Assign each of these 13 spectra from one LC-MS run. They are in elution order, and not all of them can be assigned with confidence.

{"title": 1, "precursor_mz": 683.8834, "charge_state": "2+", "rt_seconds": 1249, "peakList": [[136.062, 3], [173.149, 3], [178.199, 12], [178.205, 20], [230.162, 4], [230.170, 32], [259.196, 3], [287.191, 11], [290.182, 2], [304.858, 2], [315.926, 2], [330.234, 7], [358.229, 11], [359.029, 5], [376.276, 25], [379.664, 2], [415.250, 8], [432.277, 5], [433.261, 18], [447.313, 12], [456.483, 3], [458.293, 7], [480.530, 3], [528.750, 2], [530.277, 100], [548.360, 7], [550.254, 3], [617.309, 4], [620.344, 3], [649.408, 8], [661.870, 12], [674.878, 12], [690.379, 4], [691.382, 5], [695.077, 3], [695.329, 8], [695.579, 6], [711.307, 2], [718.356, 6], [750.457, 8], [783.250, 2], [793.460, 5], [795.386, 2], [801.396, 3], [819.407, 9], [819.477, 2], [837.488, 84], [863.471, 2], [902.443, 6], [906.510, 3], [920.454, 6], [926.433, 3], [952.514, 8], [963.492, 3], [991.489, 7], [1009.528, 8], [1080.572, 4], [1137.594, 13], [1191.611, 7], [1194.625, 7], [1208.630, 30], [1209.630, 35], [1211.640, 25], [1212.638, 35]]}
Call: [TMT6plex]-GAGN[Deamidated]STTTAK[TMT6plex] (firm, 99%)
Cleavages seen: 9 of 9
Organism: Mus musculus
Annotated peaks:
- 230.170: whole tag
- 259.196: a1
- 287.191: b1
- 330.234: a2
- 358.229: b2
- 376.276: y1
- 415.250: b3
- 447.313: y2
- 530.277: b4
- 548.360: y3
- 617.309: b5
- 649.408: y4
- 674.878: precursor-H2O 2+
- 718.356: b6
- 750.457: y5
- 801.396: b7-H2O
- 819.407: b7
- 819.477: y6-H2O
- 837.488: y6
- 902.443: b8-H2O
- 920.454: b8
- 952.514: y7
- 963.492: a9
- 991.489: b9
- 1009.528: y8
- 1080.572: y9

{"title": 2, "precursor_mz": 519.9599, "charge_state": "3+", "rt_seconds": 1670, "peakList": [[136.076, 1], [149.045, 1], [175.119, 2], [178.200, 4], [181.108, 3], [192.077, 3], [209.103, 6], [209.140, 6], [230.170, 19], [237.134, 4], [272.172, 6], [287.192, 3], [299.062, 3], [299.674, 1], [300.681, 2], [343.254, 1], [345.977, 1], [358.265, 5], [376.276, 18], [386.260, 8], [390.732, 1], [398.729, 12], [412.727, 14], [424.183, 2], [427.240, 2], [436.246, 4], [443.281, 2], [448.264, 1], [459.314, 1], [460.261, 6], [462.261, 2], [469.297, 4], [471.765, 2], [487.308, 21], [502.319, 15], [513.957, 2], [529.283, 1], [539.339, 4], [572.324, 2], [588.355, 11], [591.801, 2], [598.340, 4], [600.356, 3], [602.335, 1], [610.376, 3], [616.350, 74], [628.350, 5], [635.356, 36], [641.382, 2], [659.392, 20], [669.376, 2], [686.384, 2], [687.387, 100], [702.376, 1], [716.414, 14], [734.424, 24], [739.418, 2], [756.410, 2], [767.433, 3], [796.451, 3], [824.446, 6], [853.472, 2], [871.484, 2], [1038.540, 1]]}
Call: no reliable match

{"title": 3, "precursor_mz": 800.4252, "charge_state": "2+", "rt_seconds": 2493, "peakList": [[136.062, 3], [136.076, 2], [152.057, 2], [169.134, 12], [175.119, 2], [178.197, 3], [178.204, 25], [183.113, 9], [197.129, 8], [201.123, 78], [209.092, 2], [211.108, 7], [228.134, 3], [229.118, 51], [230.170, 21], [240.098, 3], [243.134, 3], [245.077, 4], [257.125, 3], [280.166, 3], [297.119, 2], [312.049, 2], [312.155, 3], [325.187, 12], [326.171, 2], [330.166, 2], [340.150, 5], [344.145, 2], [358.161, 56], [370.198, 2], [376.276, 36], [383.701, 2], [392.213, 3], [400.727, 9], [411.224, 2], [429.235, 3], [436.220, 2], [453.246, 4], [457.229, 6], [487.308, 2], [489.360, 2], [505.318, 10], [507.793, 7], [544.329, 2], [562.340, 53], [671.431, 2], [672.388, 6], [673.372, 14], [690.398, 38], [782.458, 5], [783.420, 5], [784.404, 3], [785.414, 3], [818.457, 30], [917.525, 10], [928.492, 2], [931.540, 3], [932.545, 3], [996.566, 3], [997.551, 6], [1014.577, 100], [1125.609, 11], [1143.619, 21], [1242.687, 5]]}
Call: DIEVEPVQQGEK[TMT6plex] (firm, 99%)
Cleavages seen: 10 of 11
Organism: Mus musculus
Annotated peaks:
- 169.134: internal PV-CO
- 197.129: internal PV
- 201.123: a2
- 211.108: b2-H2O
- 228.134: internal VQ
- 229.118: b2
- 230.170: whole tag
- 243.134: internal IE
- 257.125: internal QQ
- 325.187: internal PVQ
- 326.171: internal VEP
- 330.166: a3
- 340.150: b3-H2O
- 358.161: b3
- 376.276: y1
- 429.235: a4
- 453.246: internal PVQQ
- 457.229: b4
- 487.308: y2-H2O
- 505.318: y2
- 507.793: y7 2+
- 544.329: y3-H2O
- 562.340: y3
- 672.388: y4-H2O
- 673.372: y4-NH3
- 690.398: y4
- 818.457: y5
- 917.525: y6
- 996.566: y7-H2O
- 997.551: y7-NH3
- 1014.577: y7
- 1125.609: y8-H2O
- 1143.619: y8
- 1242.687: y9

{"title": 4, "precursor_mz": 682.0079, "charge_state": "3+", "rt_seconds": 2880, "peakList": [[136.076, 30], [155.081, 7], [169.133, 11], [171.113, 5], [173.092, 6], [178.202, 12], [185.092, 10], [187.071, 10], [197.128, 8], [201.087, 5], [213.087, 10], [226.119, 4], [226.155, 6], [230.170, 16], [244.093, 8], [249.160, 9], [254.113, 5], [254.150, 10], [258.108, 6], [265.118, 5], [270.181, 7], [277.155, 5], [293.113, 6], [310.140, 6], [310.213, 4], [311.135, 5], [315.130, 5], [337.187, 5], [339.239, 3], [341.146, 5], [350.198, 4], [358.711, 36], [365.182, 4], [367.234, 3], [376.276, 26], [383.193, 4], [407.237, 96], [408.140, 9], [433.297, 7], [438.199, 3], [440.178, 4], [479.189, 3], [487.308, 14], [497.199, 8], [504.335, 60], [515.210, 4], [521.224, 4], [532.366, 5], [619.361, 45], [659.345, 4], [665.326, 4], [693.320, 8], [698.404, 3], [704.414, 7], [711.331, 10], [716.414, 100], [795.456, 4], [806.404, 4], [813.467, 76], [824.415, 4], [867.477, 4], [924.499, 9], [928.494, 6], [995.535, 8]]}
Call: EAAGEGPVLYEDPPDQK[TMT6plex] (firm, 99%)
Cleavages seen: 10 of 16
Organism: Mus musculus
Annotated peaks:
- 136.076: Y immonium
- 155.081: internal GP
- 169.133: internal PV-CO
- 173.092: a2
- 185.092: internal DP-CO
- 187.071: internal GE
- 197.128: internal PV
- 201.087: b2
- 213.087: internal DP
- 230.170: whole tag
- 244.093: internal DQ
- 249.160: internal LY-CO
- 254.113: b3-H2O
- 254.150: internal GPV
- 258.108: internal AGE
- 265.118: internal YE-CO
- 277.155: internal LY
- 293.113: internal YE
- 310.140: internal DPP
- 310.213: internal PVL
- 311.135: b4-H2O
- 315.130: internal AGEG
- 341.146: internal PDQ
- 350.198: y4-NH3 2+
- 358.711: y4 2+
- 367.234: internal GPVL
- 376.276: y1
- 383.193: internal EGPV
- 407.237: y5 2+
- 408.140: internal YED
- 438.199: internal PPDQ
- 440.178: b5-H2O
- 487.308: y2-NH3
- 497.199: b6-H2O
- 504.335: y2
- 515.210: b6
- 521.224: internal LYED
- 619.361: y3
- 693.320: b8-H2O
- 698.404: y4-H2O
- 711.331: b8
- 716.414: y4
- 795.456: y5-H2O
- 806.404: b9-H2O
- 813.467: y5
- 824.415: b9
- 928.494: y6

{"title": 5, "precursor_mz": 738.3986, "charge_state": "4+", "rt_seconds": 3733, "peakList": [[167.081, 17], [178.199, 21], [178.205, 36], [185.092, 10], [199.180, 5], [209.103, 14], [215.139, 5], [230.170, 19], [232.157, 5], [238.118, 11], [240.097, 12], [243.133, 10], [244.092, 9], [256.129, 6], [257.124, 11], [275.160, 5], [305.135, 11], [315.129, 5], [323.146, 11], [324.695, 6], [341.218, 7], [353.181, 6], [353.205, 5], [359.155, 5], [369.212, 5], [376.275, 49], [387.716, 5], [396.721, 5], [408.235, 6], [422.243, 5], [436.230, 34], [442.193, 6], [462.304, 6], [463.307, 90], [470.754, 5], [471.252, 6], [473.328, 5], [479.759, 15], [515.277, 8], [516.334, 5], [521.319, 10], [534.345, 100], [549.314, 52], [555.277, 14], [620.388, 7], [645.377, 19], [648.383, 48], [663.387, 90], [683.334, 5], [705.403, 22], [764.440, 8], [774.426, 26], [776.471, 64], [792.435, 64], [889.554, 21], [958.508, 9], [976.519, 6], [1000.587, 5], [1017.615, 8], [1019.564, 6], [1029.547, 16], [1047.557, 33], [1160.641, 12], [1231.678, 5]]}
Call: HANLLVGSPSALADQTTEQQLLEASK[TMT6plex] (firm, 99%)
Cleavages seen: 18 of 25
Organism: Mus musculus
Annotated peaks:
- 167.081: internal SP-H2O
- 185.092: internal SP
- 209.103: b2
- 215.139: internal LE-CO
- 230.170: whole tag
- 232.157: y2 2+
- 238.118: internal PSA-H2O
- 243.133: internal LE
- 244.092: internal DQ
- 256.129: internal PSA
- 257.124: internal QQ
- 275.160: b5 2+
- 305.135: b3-H2O
- 315.129: internal ADQ
- 323.146: b3
- 324.695: b6 2+
- 341.218: internal NLL
- 353.205: b7 2+
- 359.155: internal TEQ
- 369.212: internal PSAL
- 376.275: y1
- 387.716: b8-H2O 2+
- 396.721: b8 2+
- 408.235: a4
- 436.230: b4
- 463.307: y2
- 479.759: b10-H2O 2+
- 515.277: b11-H2O 2+
- 516.334: y3-H2O
- 521.319: a5
- 534.345: y3
- 549.314: b5
- 555.277: internal PSALAD
- 620.388: a6
- 645.377: y4-H2O
- 648.383: b6
- 663.387: y4
- 705.403: b7
- 764.440: a8
- 774.426: b8-H2O
- 776.471: y5
- 792.435: b8
- 889.554: y6
- 958.508: b10-H2O
- 976.519: b10
- 1000.587: y7-NH3
- 1017.615: y7
- 1019.564: a11
- 1029.547: b11-H2O
- 1047.557: b11
- 1160.641: b12
- 1231.678: b13

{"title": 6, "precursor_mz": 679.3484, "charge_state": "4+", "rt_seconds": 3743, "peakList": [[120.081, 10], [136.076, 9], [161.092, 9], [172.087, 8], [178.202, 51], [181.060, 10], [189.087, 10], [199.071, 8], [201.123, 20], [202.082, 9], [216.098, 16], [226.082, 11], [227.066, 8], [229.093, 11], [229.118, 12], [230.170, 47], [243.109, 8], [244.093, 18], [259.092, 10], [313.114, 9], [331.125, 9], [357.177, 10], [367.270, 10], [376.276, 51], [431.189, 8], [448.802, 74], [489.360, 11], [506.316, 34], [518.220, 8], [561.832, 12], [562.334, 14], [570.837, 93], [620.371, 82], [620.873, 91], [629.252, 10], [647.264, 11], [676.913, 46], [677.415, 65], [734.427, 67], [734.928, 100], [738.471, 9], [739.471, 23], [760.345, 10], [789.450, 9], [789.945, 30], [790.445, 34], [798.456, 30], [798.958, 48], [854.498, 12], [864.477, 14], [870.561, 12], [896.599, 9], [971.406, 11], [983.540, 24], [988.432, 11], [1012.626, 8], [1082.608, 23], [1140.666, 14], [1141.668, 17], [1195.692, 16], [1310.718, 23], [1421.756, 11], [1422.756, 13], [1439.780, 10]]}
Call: TSQNSELNNMQDLVEDYK[TMT6plex]K[TMT6plex] (firm, 99%)
Cleavages seen: 15 of 18
Organism: Homo sapiens
Annotated peaks:
- 136.076: Y immonium
- 161.092: a2
- 189.087: b2
- 201.123: internal DL-CO
- 202.082: internal NS
- 216.098: internal SQ
- 229.093: internal NN
- 229.118: internal DL
- 230.170: whole tag
- 243.109: internal QN
- 244.093: internal QD
- 313.114: internal NSE-H2O
- 331.125: internal NSE
- 357.177: internal ELN
- 367.270: y2 2+
- 376.276: y1
- 431.189: b4
- 448.802: y3 2+
- 506.316: y4 2+
- 518.220: b5
- 561.832: y5-H2O 2+
- 562.334: y5-H2O 2+ 13C
- 570.837: y5 2+
- 620.371: y6 2+
- 620.873: y6 2+ 13C
- 629.252: b6-H2O
- 647.264: b6
- 676.913: y7 2+
- 677.415: y7 2+ 13C
- 734.427: y8 2+
- 734.928: y8 2+ 13C
- 760.345: b7
- 789.450: y9-H2O 2+
- 789.945: y9-NH3 2+
- 790.445: y9-NH3 2+ 13C
- 798.456: y9 2+
- 798.958: y9 2+ 13C
- 896.599: y3
- 971.406: b9-NH3
- 988.432: b9
- 1140.666: y5
- 1141.668: y5 13C

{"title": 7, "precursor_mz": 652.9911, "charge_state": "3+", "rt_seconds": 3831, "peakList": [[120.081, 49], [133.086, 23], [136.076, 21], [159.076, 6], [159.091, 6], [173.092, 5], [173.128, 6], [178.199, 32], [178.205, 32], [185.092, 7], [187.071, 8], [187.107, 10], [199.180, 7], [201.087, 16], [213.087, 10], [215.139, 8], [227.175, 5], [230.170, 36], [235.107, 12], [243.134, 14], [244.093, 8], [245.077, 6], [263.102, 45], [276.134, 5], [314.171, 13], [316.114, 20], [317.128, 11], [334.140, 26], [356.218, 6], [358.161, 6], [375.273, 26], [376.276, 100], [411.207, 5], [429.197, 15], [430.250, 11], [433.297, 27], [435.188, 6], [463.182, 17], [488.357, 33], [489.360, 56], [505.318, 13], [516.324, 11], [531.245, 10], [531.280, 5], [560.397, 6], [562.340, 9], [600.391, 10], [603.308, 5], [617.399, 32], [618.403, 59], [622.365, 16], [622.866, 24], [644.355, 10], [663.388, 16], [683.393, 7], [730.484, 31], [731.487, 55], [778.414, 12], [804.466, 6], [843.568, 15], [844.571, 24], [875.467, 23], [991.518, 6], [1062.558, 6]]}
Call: DVC[Carbamidomethyl]GVLFQYPDTEGK[TMT6plex] (good, 90%)
Cleavages seen: 6 of 14
Organism: Mus musculus
Annotated peaks:
- 120.081: F immonium
- 136.076: Y immonium
- 187.107: a2
- 230.170: whole tag
- 317.128: internal VC[Carbamidomethyl]G
- 376.276: y1
- 433.297: y2
- 562.340: y3
- 663.388: y4
- 778.414: y5
- 875.467: y6

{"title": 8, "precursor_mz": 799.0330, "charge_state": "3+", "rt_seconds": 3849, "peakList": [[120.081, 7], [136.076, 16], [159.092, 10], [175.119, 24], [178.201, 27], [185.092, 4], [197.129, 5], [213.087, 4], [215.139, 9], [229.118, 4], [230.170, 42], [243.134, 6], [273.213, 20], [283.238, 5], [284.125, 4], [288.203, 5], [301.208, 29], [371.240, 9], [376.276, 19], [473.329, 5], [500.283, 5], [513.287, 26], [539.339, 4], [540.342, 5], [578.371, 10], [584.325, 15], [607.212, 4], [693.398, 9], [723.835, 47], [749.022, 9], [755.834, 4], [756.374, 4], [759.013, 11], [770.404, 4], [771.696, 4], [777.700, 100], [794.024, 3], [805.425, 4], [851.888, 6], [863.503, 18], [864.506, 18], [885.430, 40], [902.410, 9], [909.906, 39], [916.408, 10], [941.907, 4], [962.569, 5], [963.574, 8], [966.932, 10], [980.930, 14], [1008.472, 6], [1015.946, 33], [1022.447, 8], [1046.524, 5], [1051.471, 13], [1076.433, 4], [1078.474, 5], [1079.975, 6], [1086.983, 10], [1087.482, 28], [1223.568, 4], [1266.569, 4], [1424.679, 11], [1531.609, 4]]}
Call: [TMT6plex]-APDAWDYSQGFVNEEM[Oxidation]IR and a sodium ion in place of a proton (+21.982 Da), position not fixed by the fragments (tentative, 40%); alternatively something unlisted (tentative, 60%)
Annotated peaks:
- 120.081: F immonium
- 136.076: Y immonium
- 159.092: W immonium
- 175.119: y1
- 230.170: whole tag
- 273.213: a1
- 284.125: internal PDA
- 288.203: y2
- 301.208: b1
- 371.240: y3-CH4SO
- 500.283: y4-CH4SO
- 513.287: b3
- 584.325: b4
- 723.835: y12-CH4SO 2+
- 755.834: y12 2+
- 770.404: b5
- 777.700: precursor-CH4SO 3+
- 885.430: b6
- 909.906: y15-CH4SO 2+
- 941.907: y15 2+

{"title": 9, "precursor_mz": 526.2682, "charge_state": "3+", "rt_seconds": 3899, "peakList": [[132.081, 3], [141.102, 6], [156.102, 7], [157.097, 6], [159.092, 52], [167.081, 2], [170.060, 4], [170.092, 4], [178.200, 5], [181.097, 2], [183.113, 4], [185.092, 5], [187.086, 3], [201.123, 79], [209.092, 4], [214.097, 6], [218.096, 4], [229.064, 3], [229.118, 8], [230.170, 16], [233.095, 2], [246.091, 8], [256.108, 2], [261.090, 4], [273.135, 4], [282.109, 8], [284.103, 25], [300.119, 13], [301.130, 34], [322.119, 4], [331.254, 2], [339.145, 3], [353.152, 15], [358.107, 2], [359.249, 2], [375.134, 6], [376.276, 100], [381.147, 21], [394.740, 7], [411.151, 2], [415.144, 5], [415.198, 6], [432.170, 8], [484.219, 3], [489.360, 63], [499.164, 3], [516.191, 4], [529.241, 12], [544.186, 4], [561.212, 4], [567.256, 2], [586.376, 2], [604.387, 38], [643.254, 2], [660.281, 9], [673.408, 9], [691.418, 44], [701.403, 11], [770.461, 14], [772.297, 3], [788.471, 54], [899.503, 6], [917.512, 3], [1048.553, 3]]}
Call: DIWNMEPSDLK[TMT6plex] (firm, 99%)
Cleavages seen: 9 of 10
Organism: Mus musculus
Annotated peaks:
- 157.097: internal PS-CO
- 159.092: W immonium
- 167.081: internal PS-H2O
- 185.092: internal PS
- 201.123: a2
- 218.096: internal NM-CO
- 229.118: b2
- 230.170: whole tag
- 233.095: internal ME-CO
- 246.091: internal NM
- 261.090: internal ME
- 273.135: internal WN-CO
- 282.109: internal PSD-H2O
- 300.119: internal PSD
- 301.130: internal WN
- 359.249: y1-NH3
- 375.134: internal NME
- 376.276: y1
- 394.740: y5 2+
- 415.198: b3
- 432.170: internal WNM
- 489.360: y2
- 529.241: b4
- 561.212: internal WNME
- 586.376: y3-H2O
- 604.387: y3
- 643.254: b5-NH3
- 660.281: b5
- 673.408: y4-H2O
- 691.418: y4
- 770.461: y5-H2O
- 772.297: b6-NH3
- 788.471: y5
- 899.503: y6-H2O
- 917.512: y6
- 1048.553: y7

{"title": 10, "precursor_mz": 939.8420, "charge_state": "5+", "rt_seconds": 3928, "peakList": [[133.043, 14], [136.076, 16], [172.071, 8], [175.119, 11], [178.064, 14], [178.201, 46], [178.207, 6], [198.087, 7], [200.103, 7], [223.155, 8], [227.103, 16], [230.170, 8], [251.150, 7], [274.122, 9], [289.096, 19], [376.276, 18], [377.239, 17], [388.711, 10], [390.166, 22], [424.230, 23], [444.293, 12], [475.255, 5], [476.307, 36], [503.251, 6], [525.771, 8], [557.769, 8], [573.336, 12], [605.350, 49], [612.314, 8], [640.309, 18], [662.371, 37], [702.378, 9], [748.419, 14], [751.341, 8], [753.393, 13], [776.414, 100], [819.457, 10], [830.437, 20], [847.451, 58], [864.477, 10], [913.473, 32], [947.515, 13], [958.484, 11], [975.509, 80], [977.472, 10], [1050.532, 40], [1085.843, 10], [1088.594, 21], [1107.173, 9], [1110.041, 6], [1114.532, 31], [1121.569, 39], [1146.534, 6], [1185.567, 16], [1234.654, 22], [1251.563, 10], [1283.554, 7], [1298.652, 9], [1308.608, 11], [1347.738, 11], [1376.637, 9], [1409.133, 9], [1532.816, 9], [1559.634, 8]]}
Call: [TMT6plex]-FVEGNAQLC[Carbamidomethyl]QPEYIHIC[Carbamidomethyl]DGSEEEYGQLLAHM[Oxidation]QEEGVIR with an M+1 precursor (good, 85%); alternatively something unlisted (speculative, 15%)
Cleavages seen: 18 of 37
Organism: Mus musculus
Annotated peaks:
- 133.043: C(cam) immonium
- 136.076: Y immonium
- 172.071: internal GN
- 175.119: y1
- 200.103: internal AQ
- 223.155: internal IH-CO
- 227.103: internal PE
- 230.170: whole tag
- 251.150: internal IH
- 274.122: internal LC[Carbamidomethyl]
- 289.096: internal C[Carbamidomethyl]Q
- 377.239: b1
- 390.166: internal PEY
- 444.293: y4
- 476.307: b2
- 503.251: internal PEYI
- 525.771: y9-CH4SO 2+
- 557.769: y9 2+
- 573.336: y5
- 605.350: b3
- 640.309: internal PEYIH
- 662.371: b4
- 702.378: y6
- 748.419: a5
- 753.393: internal PEYIHI
- 776.414: b5
- 819.457: a6
- 830.437: y7
- 847.451: b6
- 913.473: y8-CH4SO
- 947.515: a7
- 958.484: b7-NH3
- 975.509: b7
- 977.472: y8
- 1050.532: y9-CH4SO
- 1088.594: b8
- 1114.532: y9
- 1121.569: y10-CH4SO
- 1185.567: y10
- 1234.654: y11-CH4SO
- 1251.563: y22-CH4SO 2+
- 1283.554: y22 2+
- 1298.652: y11
- 1347.738: y12-CH4SO
- 1532.816: y14-CH4SO

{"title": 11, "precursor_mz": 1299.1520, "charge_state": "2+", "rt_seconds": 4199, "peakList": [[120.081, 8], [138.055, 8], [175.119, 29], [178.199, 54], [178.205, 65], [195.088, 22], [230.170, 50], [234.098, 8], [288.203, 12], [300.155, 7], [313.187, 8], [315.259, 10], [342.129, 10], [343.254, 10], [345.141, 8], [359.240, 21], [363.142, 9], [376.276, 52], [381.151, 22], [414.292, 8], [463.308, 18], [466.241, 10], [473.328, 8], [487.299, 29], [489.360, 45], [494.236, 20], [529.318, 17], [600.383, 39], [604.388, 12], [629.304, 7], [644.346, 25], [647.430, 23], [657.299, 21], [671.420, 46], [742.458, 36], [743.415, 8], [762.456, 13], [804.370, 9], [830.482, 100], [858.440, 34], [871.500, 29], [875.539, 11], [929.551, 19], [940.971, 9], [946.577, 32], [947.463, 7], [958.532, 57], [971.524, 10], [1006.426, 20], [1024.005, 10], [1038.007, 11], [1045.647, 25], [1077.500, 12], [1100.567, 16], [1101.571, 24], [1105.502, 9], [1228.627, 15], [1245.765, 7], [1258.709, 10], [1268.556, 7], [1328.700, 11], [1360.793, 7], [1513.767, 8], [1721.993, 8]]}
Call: HGGELYFSDVYASLEVPEDIK[TMT6plex] (firm, 99%)
Cleavages seen: 14 of 20
Organism: Mus musculus
Annotated peaks:
- 120.081: F immonium
- 195.088: b2
- 230.170: whole tag
- 234.098: b3-H2O
- 300.155: internal GEL
- 342.129: internal PED
- 363.142: b4-H2O
- 376.276: y1
- 381.151: b4
- 466.241: a5
- 489.360: y2
- 494.236: b5
- 604.388: y3
- 629.304: a6
- 657.299: b6
- 804.370: b7
- 830.482: y5
- 929.551: y6
- 1006.426: b9
- 1077.500: a10
- 1100.567: y17-NH3 2+
- 1105.502: b10
- 1258.709: y9
- 1268.556: b11

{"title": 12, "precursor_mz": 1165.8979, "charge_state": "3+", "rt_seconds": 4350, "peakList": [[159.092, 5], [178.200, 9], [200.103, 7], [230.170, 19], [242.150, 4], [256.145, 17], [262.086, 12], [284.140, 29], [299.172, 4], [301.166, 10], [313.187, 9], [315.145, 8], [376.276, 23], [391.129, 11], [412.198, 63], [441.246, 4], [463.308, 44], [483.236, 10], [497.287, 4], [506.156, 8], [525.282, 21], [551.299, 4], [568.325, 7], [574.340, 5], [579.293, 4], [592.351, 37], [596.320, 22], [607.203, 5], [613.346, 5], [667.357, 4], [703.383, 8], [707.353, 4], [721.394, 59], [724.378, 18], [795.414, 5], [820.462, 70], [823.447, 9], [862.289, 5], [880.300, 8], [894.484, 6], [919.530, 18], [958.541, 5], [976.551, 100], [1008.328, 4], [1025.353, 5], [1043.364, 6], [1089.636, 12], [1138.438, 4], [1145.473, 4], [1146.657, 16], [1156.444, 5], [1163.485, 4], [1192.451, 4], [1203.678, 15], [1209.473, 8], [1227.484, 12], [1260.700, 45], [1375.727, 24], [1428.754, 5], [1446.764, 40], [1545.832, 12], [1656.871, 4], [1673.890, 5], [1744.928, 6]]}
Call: M[Oxidation]NEDTGTDYLAPWQLAQVADGGGIGVVEESK[TMT6plex] (firm, 99%)
Cleavages seen: 24 of 30
Organism: Mus musculus
Annotated peaks:
- 159.092: W immonium
- 200.103: internal AQ
- 230.170: whole tag
- 242.150: internal QL
- 256.145: internal PW-CO
- 262.086: b2
- 284.140: internal PW
- 299.172: internal AQV
- 313.187: internal QLA
- 315.145: internal WQ
- 376.276: y1
- 391.129: b3
- 412.198: internal PWQ
- 441.246: internal QLAQ
- 463.308: y2
- 483.236: internal APWQ
- 506.156: b4
- 525.282: internal PWQL
- 574.340: y3-H2O
- 592.351: y3
- 596.320: internal PWQLA
- 607.203: b5
- 703.383: y4-H2O
- 721.394: y4
- 724.378: internal PWQLAQ
- 820.462: y5
- 862.289: b8-H2O
- 880.300: b8
- 919.530: y6
- 958.541: y7-H2O
- 976.551: y7
- 1025.353: b9-H2O
- 1043.364: b9
- 1089.636: y8
- 1138.438: b10-H2O
- 1146.657: y9
- 1156.444: b10
- 1163.485: b11-CH4SO
- 1203.678: y10
- 1209.473: b11-H2O
- 1227.484: b11
- 1260.700: y11
- 1375.727: y12
- 1428.754: y13-H2O
- 1446.764: y13
- 1545.832: y14
- 1656.871: y15-NH3
- 1673.890: y15
- 1744.928: y16

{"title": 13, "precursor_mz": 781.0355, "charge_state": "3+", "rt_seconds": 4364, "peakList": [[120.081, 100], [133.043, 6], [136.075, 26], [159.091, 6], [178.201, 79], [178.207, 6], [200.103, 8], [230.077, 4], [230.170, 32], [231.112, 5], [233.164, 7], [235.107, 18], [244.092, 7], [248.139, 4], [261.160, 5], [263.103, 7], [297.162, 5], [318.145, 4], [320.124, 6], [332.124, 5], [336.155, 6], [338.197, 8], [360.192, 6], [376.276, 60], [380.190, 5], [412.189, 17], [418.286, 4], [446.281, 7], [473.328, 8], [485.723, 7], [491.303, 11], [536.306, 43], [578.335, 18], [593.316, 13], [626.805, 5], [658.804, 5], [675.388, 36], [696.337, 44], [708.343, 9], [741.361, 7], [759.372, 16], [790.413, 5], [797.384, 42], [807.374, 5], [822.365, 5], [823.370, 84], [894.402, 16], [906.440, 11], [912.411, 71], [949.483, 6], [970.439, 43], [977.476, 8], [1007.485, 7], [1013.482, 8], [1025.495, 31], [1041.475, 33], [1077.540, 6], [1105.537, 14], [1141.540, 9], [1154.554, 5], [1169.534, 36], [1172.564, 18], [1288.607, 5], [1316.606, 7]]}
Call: [TMT6plex]-TVM[Dioxidation]DDFAQFLDTC[Carbamidomethyl]C[Carbamidomethyl]K[TMT6plex] (good, 90%)
Cleavages seen: 12 of 14
Organism: Mus musculus
Annotated peaks:
- 120.081: F immonium
- 133.043: C(cam) immonium
- 200.103: internal AQ
- 230.170: whole tag
- 233.164: internal FL-CO
- 235.107: internal DF-CO
- 261.160: internal FL
- 263.103: internal DF
- 376.276: y1
- 536.306: y2
- 593.316: b3
- 696.337: y3
- 708.343: b4
- 797.384: y4
- 823.370: b5
- 894.402: y5-H2O
- 912.411: y5
- 970.439: b6
- 1007.485: y6-H2O
- 1013.482: a7
- 1025.495: y6
- 1041.475: b7
- 1141.540: a8
- 1154.554: y7-H2O
- 1169.534: b8
- 1172.564: y7
- 1288.607: a9
- 1316.606: b9

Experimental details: The sample was prepared from Mus musculus. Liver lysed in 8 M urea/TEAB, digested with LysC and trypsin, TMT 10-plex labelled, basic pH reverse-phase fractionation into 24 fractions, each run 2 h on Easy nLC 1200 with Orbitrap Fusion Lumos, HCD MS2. Sample details: run type: fraction series; material: liver; genotype: Hlcs floxed; time: 24 h fasted; tmt mix: eGFP-injected control and iCre-injected Hlcs liver knockout; fraction: 17. The enzyme used for digestion was trypsin. Instrument: Orbitrap Fusion Lumos; fragmentation: HCD.